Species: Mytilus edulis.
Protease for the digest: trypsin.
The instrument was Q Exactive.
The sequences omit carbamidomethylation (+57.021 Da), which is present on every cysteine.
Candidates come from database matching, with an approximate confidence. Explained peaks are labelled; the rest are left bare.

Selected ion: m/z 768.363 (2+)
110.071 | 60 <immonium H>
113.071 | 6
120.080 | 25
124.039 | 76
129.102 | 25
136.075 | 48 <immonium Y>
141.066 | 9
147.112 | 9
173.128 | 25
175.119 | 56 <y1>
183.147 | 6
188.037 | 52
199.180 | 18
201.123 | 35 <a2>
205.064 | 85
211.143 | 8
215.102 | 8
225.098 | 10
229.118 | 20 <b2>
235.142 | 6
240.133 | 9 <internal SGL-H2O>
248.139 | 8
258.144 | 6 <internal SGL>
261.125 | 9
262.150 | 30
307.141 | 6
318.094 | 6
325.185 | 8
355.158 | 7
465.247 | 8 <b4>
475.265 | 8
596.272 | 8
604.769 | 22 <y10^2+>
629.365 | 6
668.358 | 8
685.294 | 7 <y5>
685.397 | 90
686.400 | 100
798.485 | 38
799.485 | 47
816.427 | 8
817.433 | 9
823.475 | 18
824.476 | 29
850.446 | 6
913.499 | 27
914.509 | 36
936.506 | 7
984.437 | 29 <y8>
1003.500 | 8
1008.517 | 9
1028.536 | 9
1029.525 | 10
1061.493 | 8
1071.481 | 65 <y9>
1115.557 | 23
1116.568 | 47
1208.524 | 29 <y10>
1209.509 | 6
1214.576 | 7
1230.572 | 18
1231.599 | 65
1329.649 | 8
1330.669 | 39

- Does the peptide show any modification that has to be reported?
  None to report.

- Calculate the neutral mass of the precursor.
  1534.711 Da, where the mass equals 2 times (m/z − 1.00728).

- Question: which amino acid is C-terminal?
  That is arginine (R).

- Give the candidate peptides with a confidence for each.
  - DIVHSGLEYSMER (0.99)

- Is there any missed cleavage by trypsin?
  Zero.

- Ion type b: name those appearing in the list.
  b2 and b4.